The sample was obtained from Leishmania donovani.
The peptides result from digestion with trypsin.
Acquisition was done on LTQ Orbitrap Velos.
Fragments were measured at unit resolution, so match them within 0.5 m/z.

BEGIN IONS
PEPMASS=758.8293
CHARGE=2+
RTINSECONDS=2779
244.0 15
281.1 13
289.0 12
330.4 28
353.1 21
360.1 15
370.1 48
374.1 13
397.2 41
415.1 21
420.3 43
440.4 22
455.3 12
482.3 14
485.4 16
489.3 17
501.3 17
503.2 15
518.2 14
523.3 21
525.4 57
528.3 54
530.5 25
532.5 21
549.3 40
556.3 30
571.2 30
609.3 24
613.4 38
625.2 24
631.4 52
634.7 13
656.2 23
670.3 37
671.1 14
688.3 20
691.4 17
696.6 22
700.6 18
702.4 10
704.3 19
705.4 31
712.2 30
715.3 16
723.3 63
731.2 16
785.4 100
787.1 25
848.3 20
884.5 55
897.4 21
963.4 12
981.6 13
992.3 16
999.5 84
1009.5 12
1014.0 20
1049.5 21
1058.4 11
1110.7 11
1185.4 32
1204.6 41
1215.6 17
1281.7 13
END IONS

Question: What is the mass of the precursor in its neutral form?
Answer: Computed: 1515.644 Da. Method: (m/z − 1.00728) × 2.

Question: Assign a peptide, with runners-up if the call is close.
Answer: AETSEDVDYSSTGR (near certain)

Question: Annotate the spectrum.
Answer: y4 at 420.3; y5-H2O at 489.3; b5 at 518.2; y6 at 670.3; y13^2+ at 723.3; y7 at 785.4; y8 at 884.5; y9 at 999.5; y11 at 1215.6

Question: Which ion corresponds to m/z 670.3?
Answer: It is y6 at m/z 670.3: the last 6 residues (YSSTGR), charge 1+.

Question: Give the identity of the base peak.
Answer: The ion at m/z 785.4 is y7, corresponding to the last 7 residues (DYSSTGR), charge 1+.